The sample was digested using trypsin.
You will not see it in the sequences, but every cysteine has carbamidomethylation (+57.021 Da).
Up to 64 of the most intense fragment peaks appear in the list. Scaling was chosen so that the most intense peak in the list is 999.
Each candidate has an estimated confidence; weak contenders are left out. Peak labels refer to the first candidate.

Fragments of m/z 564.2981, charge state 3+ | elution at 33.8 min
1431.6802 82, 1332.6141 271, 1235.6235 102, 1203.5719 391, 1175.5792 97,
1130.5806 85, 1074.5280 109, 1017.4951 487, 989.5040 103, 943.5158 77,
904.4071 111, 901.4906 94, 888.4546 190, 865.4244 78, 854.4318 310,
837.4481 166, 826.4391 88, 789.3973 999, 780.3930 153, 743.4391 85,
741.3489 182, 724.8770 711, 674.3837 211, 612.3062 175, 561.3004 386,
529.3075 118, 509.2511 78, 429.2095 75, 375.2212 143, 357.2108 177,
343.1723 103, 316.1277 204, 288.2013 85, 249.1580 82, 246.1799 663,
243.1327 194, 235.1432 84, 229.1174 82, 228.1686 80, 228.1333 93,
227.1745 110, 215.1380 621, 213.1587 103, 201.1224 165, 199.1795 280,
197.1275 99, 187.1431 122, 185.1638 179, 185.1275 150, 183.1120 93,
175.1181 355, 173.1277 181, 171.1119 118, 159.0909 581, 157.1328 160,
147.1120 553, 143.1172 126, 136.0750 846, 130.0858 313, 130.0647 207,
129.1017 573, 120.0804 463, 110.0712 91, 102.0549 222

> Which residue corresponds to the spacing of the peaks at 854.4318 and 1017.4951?
The match is tyrosine (Y): gap 163.0633, residue mass 163.0633.

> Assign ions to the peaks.
147.1120 (y1 +K) | 246.1799 (y2 +V) | 375.2212 (y3 +E) | 561.3004 (y4 +W) | 674.3837 (y5 +L) | 837.4481 (y6 +Y) | 1235.6235 (y10) | 724.8770 (y12^2 +GR) | 789.3973 (y13^2 +E) | 243.1327 (b2 +IE) | 854.4318 (b8) | 1017.4951 (b9 +Y) | 509.2511 (b9^2) | 1130.5806 (b10 +L) | 129.1017 (y1-H2O) | 130.0858 (y1-NH3) | 228.1686 (y2-H2O) | 357.2108 (y3-H2O) | 780.3930 (y13-H2O^2) | 215.1380 (a2) | 826.4391 (a8) | 989.5040 (a9) | 201.1224 (EV-CO internal) | 229.1174 (EV internal) | 316.1277 (WE internal) | 343.1723 (EGR internal) | 429.2095 (LWE internal) | 102.0549 (imm(E)) | 136.0750 (imm(Y)) | 159.0909 (imm(W))

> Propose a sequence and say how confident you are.
1. IEGRPTAEYLWEVK	0.99

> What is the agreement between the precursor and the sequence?
By calculation the m/z is 564.2982, which means an error of -0.1 ppm.

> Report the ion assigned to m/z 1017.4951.
The ion b9 accounts for m/z 1017.4951: the first 9 residues (IEGRPTAEY), charge 1+.

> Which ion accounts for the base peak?
mz=789.3973; ion=y13^2; description=the last 13 residues (EGRPTAEYLWEVK), charge 2+

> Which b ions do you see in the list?
b2, b8, b9 and b10.